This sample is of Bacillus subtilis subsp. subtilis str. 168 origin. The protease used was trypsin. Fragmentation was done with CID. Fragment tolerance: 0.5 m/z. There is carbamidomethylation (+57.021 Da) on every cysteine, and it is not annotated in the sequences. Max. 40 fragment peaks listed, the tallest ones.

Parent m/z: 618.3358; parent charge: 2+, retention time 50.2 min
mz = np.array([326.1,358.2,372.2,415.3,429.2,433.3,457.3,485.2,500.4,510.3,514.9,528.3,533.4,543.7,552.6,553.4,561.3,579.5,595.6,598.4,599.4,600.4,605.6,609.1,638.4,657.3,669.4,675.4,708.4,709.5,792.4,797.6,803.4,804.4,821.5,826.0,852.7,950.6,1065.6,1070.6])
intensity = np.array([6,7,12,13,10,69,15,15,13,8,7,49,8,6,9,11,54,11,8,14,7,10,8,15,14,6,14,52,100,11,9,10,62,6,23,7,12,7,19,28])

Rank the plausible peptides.
AVDEIFKPGLF
Estimated confidence: secure
Lower-ranked matches: -

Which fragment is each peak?
433.3,y4
561.3,y5
708.4,y6
821.5,y7
950.6,y8
1065.6,y9
533.4,y9²⁺
528.3,b5
675.4,b6
803.4,b7
1070.6,b10
510.3,b5-H2O
657.3,b6-H2O
415.3,b4 or y4-H2O
709.5,y6 iso1